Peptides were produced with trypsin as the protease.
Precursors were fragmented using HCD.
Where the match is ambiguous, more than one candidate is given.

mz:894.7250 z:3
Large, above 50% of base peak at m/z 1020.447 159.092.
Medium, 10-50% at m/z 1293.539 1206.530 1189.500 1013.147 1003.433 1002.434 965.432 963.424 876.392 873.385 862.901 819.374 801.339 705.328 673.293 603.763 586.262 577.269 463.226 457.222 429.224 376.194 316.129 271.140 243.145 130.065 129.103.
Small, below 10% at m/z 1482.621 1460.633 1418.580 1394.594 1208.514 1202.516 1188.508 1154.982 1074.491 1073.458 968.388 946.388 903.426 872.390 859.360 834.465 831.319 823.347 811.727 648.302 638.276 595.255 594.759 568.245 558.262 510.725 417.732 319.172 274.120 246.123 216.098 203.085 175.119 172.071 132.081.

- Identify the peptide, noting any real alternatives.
  * GGGVWESGAANSQSTSWGSGNGANSGGSR (99%)

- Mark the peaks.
  * 1020.45 = y12
* 159.09 = imm(W)
* 705.33 = y8
* 876.39 = y10
* 243.15 = a4
* 963.42 = y11
* 577.27 = y6
* 1206.53 = y13
* 819.37 = y9
* 271.14 = b4
* 457.22 = b5
* 586.26 = b6
* 603.76 = y13 2+
* 376.19 = y4
* 463.23 = y5
* 316.13 = internal WE
* 1002.43 = y12-H2O
* 429.22 = a5
* 1189.50 = y13-NH3
* 673.29 = b7
* 510.73 = y12 2+
* 246.12 = internal SW-CO
* 872.39 = b10
* 175.12 = y1
* 319.17 = y3
* 648.30 = y7
* 274.12 = internal SW
* 1188.51 = y13-H2O
* 1394.59 = y15
* 216.10 = internal SQ
* 946.39 = y11-NH3
* 595.26 = y13-NH3 2+
* 172.07 = b3
* 1073.46 = b12
* 859.36 = y10-NH3
* 594.76 = y13-H2O 2+
* 568.25 = b6-H2O
* 638.28 = y14-H2O 2+